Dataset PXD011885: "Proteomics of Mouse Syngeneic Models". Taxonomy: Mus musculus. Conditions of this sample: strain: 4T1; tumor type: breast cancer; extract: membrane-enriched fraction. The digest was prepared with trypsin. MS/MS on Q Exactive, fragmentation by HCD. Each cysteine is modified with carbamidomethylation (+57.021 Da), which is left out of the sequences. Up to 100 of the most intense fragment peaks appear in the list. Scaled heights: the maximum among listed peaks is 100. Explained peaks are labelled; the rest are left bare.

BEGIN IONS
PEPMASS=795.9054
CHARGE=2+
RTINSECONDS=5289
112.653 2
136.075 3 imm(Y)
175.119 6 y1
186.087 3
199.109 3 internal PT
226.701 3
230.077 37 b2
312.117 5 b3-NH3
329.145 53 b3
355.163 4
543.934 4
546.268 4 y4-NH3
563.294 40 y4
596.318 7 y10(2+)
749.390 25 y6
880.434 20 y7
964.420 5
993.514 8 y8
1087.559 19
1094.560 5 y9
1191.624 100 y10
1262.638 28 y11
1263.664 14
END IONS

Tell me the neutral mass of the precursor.
Computed: 1589.796 Da. Method: (m/z − 1.00728) × 2.

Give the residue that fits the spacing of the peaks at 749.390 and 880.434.
With a residue mass of 131.040, methionine (M) matches the gap of 131.044.

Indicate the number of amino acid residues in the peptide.
The peptide has 14 residues.

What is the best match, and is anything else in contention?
{"NDVAPTLMSVPQYR": "confident, 99%"}

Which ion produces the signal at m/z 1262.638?
m/z 1262.638 is assigned as y11, that is, the last 11 residues (APTLMSVPQYR), charge 1+.

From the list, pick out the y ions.
y1, y4, y6, y7, y8, y9, y10 and y11.

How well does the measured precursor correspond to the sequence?
Referenced to the computed m/z of 795.9009, the error is +5.7 ppm.

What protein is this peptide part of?
Cadherin-1 (Cdh1, P09803), residues 787 to 800.